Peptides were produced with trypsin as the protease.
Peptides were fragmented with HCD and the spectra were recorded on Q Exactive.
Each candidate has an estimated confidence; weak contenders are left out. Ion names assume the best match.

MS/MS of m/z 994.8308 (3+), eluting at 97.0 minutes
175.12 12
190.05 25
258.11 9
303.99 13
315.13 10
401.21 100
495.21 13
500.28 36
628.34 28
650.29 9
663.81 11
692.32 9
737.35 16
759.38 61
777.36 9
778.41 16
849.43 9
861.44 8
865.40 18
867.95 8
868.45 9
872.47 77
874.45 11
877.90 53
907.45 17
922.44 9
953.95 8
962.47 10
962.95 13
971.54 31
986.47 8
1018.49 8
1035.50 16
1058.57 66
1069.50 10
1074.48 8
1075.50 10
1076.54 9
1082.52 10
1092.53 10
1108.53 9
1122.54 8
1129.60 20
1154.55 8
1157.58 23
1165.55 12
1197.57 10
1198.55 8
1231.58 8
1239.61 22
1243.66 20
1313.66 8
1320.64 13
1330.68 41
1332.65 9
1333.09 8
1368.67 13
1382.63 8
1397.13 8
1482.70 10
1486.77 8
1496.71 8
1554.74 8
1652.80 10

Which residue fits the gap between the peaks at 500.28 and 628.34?
The distance between the peaks is 128.06, which fits the residue mass of glutamine (Q), 128.06.

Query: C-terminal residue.
Arginine (R).

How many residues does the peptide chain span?
It has 28 residues.

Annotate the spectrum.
{"y1": 175.12, "y3": 401.21, "y4": 500.28, "y5": 628.34, "y6": 759.38, "y7": 872.47, "y8": 971.54, "y9": 1058.57, "y10": 1129.60, "y11": 1243.66, "y12": 1330.68, "y14": 1486.77, "b8": 778.41, "b9": 907.45, "b11": 1092.53, "b12": 1239.61, "b14": 1496.71, "b16": 1652.80, "y12-17": 1313.66, "b10-17": 1018.49, "b11-17": 1075.50, "internal EQ": 258.11, "internal EQG": 315.13}

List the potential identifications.
VAPPNADLEQGFQEGVSNASVIMQVPER
How sure: 99%

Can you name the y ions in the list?
y1, y3, y4, y5, y6, y7, y8, y9, y10, y11, y12 and y14.

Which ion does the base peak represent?
The annotation at m/z 401.21 is y3, which stands for the last 3 residues (PER), charge 1+.

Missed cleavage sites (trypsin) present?
There are none.